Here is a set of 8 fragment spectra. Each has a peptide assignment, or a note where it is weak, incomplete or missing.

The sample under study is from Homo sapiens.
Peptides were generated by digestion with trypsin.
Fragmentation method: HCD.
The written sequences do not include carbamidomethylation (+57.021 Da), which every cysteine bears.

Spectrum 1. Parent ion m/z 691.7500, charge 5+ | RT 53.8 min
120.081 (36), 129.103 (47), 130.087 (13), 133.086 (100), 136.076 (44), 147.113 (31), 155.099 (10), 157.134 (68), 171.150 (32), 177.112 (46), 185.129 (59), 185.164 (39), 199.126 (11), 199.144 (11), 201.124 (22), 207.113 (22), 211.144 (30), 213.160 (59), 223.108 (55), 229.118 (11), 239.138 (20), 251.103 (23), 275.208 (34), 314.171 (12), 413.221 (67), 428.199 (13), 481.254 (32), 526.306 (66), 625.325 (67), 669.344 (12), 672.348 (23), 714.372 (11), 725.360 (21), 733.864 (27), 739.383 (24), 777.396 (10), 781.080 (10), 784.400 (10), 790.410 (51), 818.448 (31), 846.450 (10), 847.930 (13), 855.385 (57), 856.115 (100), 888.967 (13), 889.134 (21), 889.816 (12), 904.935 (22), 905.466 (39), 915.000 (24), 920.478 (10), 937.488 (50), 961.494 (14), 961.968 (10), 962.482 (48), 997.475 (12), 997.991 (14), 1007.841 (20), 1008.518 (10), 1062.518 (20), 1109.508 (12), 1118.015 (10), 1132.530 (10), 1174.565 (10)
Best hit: LASYLDKVQALEEANNDLENKIQDWYDKK isolated at M+1 (highly likely, 90%)
Fragment matches:
mz,ion
157.134,a2
185.129,b2
790.410,y12^2
129.103,y1-H2O
136.076,Imm-Y
275.208,y2
147.113,y1
733.864,y11^2
739.383,y5
904.935,y14^2
725.360,y11-NH3^2
847.930,y13^2
130.087,y1-NH3
997.475,y16^2
314.171,int(ALE)
669.344,y10^2
1174.565,y19-NH3^2
961.968,y15^2
1118.015,y18-NH3^2

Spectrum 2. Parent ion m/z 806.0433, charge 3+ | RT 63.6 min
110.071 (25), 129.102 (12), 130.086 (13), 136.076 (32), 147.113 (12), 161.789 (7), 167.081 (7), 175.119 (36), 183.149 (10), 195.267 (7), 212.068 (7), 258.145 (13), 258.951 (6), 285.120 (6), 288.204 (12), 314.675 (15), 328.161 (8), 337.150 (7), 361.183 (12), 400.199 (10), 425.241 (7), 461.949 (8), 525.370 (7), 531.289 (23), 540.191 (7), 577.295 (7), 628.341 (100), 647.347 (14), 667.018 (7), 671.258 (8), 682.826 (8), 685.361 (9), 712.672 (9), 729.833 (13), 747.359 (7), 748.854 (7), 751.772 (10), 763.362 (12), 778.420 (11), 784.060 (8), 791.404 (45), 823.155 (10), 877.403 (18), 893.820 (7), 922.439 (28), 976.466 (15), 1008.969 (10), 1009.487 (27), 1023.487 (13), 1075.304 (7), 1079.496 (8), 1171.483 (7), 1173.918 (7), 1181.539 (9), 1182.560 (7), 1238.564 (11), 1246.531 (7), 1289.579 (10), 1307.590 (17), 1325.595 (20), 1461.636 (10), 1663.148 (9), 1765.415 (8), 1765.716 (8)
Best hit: [Acetyl]-KDLYANNVMSGGTTMYPGIADR (highly likely, 90%)
Fragment matches:
mz,ion
628.341,y6
791.404,y7
175.119,y1
136.076,Imm-Y
922.439,y8
531.289,y5
1325.595,y13
1307.590,y13-H2O
314.675,y6^2
258.145,a2
1023.487,y9
361.183,y3
1238.564,y12
1181.539,y11
328.161,int(NNV)
747.359,b6

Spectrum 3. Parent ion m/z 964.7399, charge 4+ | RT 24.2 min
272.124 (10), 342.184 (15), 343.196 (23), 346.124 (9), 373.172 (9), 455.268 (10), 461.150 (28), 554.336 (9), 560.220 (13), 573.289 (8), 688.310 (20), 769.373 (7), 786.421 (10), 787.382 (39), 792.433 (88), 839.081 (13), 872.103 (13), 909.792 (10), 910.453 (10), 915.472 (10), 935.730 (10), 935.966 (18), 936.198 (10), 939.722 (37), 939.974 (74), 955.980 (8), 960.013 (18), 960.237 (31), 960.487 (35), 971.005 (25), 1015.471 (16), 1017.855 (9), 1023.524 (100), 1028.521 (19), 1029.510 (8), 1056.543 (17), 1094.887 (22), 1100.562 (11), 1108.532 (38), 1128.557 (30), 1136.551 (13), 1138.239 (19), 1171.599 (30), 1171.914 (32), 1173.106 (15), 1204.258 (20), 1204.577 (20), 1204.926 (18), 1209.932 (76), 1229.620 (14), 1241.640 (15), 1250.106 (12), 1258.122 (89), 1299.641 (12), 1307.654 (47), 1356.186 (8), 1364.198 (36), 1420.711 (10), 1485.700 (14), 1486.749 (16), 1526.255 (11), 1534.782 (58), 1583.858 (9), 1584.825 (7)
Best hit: VKDTEDVPMILVGNKCDLEDERVVGKEQGQNLAR isolated at M+1 (highly likely, 90%)
Fragment matches:
mz,ion
1023.524,y27^3
1258.122,y22^2
792.433,y14^2
1209.932,y32^3
939.974,y33^4 M+1
1534.782,y27^2
1307.654,y23^2
787.382,b7
1108.532,y19^2
939.722,y33^4
1364.198,y24^2
960.487,precursor-NH3^4 M+1
960.237,precursor-NH3^4
1171.599,y31^3
1128.557,b10
461.150,int(DTED)
971.005,y17^2
343.196,b3
1094.887,y29^3
688.310,b6
1028.521,y18^2
1056.543,y28^3
1015.471,b9
1241.640,b11
342.184,int(PMI)
1229.620,y21^2
872.103,y23^3
839.081,y22^3
1136.551,b20^2
1100.562,y10
1526.255,b27-H2O^2
915.472,y8
455.268,int(PMIL)
909.792,y24^3
786.421,y7
1420.711,y25^2
1583.858,y14
346.124,int(DTE)
554.336,int(PMILV)
573.289,b5
769.373,b7-H2O

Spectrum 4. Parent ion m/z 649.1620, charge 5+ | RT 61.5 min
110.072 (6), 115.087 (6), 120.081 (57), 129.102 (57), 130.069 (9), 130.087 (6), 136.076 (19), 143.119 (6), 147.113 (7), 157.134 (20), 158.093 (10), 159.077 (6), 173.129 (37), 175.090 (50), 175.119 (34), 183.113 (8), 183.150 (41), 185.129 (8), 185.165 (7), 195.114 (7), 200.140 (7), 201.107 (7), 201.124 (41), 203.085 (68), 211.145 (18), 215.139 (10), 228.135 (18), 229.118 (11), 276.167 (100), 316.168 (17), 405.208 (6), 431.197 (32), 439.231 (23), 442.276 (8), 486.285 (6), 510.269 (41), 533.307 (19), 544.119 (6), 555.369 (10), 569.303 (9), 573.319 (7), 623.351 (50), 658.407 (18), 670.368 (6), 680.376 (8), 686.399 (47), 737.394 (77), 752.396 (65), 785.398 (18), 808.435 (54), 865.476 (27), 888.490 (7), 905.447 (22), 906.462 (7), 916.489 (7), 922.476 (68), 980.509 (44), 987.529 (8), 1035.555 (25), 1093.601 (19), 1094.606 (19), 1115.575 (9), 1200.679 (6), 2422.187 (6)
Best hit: LSLARM[Oxidation]PPPLPTRVDFSLAGALNAGFKETR (highly likely, 90%)
Fragment matches:
mz,ion
276.167,y2
737.394,y6
922.476,y8
120.081,Imm-F
808.435,y7
183.150,int(PL-CO)
201.124,b2
173.129,a2
175.119,y1
1035.555,y9
905.447,y8-NH3
157.134,int(LA-CO)
533.307,y4
211.145,int(PL)
228.135,int(LN)
158.093,y1-NH3
569.303,int(PTRVD)
680.376,y5
185.129,int(LA)
183.113,b2-H2O
200.140,int(LN-CO)
195.114,int(PP)
670.368,b6-H2O
405.208,y3

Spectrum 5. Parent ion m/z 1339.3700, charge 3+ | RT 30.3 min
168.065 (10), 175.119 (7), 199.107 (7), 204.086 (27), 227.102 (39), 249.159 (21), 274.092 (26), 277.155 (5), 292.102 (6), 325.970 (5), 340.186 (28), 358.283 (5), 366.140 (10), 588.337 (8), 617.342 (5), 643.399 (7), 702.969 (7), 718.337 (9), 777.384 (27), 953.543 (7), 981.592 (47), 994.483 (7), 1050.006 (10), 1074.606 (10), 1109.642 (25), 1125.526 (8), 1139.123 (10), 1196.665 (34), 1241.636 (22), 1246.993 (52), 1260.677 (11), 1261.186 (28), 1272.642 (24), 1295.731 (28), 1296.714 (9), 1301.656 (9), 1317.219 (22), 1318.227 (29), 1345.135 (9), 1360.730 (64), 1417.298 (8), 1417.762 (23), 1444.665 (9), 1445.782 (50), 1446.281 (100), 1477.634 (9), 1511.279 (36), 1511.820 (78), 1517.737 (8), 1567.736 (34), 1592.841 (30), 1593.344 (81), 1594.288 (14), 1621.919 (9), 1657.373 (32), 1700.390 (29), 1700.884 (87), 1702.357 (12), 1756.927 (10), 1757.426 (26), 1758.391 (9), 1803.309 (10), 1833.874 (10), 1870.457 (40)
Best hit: LYPELSQYMGLSLN[Deamidated]EEEIRANVAVVSGAPLQGQLVAR (about even, 60%); LYPELSQYMGLSLNEEEIRAN[Deamidated]VAVVSGAPLQGQLVAR (less likely, 20%); LYPELSQYMGLSLNEEEIRANVAVVSGAPLQGQLVAR isolated at M+1 (less likely, 10%); LYPELSQ[Deamidated]YMGLSLNEEEIRANVAVVSGAPLQGQLVAR (less likely, 10%)
Fragment matches (first sequence):
mz,ion
1446.281,y28^2
1700.884,y32^2
1593.344,y30^2
1511.820,y29^2
981.592,y9
1870.457,y35^2
227.102,int(PE)
1196.665,y12
1657.373,y31^2
1261.186,y24^2
1295.731,y13
340.186,int(PEL)
1757.426,y33^2
1109.642,y11
1417.762,y27^2
249.159,a2
1139.123,y22^2
1074.606,y21^2
718.337,int(PELSQY)
1125.526,b9
643.399,y6
175.119,y1
953.543,y19^2
994.483,b8
199.107,int(PE-CO)
277.155,b2

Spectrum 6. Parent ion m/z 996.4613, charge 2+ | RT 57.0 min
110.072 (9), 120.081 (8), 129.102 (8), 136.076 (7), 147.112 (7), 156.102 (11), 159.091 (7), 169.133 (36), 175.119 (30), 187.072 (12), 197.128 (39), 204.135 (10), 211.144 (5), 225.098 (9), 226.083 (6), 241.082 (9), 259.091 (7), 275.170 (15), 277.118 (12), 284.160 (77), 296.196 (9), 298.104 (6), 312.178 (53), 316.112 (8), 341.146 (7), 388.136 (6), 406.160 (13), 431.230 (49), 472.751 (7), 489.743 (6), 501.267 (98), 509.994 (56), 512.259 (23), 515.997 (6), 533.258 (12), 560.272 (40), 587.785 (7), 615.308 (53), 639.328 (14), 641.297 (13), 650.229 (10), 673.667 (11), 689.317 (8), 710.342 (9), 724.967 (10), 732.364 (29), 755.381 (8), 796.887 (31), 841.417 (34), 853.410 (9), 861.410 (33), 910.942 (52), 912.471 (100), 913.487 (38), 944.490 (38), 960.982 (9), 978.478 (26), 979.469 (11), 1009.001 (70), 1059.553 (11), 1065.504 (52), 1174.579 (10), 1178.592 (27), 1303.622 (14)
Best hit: [Acetyl]-LQFEEEDFPSLNPEAGK (almost certain, 99%)
Fragment matches:
mz,ion
912.471,y9
501.267,y5
284.160,b2
615.308,y6
431.230,b3
560.272,b4
275.170,y3
1303.622,y12
406.160,int(FEE)
1059.553,y10
156.102,b1
1174.579,y11
204.135,y2
120.081,Imm-F
689.317,b5
129.102,y1-H2O
587.785,y11^2
341.146,int(NPE)
147.112,y1
388.136,int(EEE)

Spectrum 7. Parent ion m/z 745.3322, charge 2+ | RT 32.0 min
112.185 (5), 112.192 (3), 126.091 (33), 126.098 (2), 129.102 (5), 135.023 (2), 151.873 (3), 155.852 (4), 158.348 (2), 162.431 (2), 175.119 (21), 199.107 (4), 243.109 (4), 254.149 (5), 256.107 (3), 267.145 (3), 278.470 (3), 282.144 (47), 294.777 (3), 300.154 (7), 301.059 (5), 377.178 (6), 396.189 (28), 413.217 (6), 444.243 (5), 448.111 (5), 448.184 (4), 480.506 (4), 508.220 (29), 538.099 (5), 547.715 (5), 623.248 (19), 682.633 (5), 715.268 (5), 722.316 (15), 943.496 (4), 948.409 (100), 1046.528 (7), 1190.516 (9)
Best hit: [Acetyl]-EKNQPEVDMSDR (almost certain, 99%)
Fragment matches:
mz,ion
948.409,y8
282.144,b2-H2O
508.220,y4
396.189,b3-H2O
175.119,y1
623.248,y5
722.316,y6
1190.516,y10
300.154,b2
377.178,y3
243.109,int(NQ)

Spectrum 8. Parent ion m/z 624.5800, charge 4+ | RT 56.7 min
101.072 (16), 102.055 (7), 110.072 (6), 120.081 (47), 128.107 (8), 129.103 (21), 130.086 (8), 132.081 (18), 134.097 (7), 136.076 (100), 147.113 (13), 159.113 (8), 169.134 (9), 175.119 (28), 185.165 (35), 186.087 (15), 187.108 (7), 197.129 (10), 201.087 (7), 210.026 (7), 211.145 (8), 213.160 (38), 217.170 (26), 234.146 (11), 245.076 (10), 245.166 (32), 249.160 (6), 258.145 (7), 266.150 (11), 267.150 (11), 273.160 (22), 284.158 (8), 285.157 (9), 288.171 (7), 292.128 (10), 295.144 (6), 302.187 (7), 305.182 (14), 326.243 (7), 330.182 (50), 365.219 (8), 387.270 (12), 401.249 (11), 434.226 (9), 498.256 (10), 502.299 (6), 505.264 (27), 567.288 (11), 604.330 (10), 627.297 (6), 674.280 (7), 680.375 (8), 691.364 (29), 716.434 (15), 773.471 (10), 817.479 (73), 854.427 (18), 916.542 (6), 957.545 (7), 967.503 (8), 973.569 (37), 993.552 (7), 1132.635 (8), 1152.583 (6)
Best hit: VILPVSVDEYQ[Deamidated]VGQLYSVAEASK (about even, 55%); VILPVSVDEYQVGQLYSVAEASK isolated at M+1 (less likely, 35%); VILPVSVDEYQVGQ[Deamidated]LYSVAEASK (less likely, 10%)
Fragment matches (first sequence):
mz,ion
136.076,Imm-Y
213.160,b2
185.165,a2
691.364,y7
505.264,y5
129.103,y1-H2O
854.427,y8
101.072,Imm-Q
305.182,y3
147.113,y1
266.150,int(PVS-H2O)
234.146,y2
604.330,y6
498.256,int(PVSVD)
285.157,int(VGQ)
434.226,y4
284.158,int(PVS)
130.086,y1-NH3
967.503,y9
326.243,b3
102.055,Imm-E
258.145,int(SVA)
1152.583,y11
627.297,int(PVSVDE)